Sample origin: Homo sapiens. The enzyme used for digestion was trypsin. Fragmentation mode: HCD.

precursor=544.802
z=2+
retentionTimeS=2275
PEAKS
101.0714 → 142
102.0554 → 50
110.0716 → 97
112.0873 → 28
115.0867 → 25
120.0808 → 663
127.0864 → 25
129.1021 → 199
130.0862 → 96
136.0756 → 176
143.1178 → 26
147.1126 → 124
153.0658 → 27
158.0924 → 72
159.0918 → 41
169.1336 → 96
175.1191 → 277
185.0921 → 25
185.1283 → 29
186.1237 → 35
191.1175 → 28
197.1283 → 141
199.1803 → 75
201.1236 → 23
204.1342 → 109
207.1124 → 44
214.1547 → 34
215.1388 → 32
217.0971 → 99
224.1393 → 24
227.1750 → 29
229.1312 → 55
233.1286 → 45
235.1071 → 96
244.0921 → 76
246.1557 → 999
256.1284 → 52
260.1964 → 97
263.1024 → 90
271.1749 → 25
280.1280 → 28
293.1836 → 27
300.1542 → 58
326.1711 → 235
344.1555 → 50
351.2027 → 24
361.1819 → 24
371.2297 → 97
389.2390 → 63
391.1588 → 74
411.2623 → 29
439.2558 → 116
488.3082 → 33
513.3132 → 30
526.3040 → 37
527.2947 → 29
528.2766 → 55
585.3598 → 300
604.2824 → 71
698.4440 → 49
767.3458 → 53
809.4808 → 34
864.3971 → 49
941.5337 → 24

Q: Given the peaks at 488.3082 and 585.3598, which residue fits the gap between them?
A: Measured gap 97.0516 versus residue mass 97.0528: a match to proline (P).

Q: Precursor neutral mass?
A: 1087.589 Da. Working: subtract the proton mass 1.00728 from the m/z, then multiply by 2.

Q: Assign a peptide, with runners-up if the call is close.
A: FN[Deamidated]QLPVELK, probability 0.99

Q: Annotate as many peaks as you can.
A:
m/z 120.0808: imm(F)
m/z 585.3598: y5
m/z 326.1711: int(PVE)
m/z 129.1021: y1-H2O
m/z 101.0714: imm(Q)
m/z 147.1126: y1
m/z 439.2558: int(LPVE)
m/z 260.1964: y2
m/z 371.2297: y3-H2O
m/z 130.0862: y1-NH3
m/z 235.1071: a2
m/z 263.1024: b2
m/z 391.1588: b3
m/z 389.2390: y3
m/z 102.0554: imm(E)
m/z 698.4440: y6
m/z 809.4808: y7-NH3
m/z 488.3082: y4
m/z 293.1836: y5++
m/z 941.5337: y8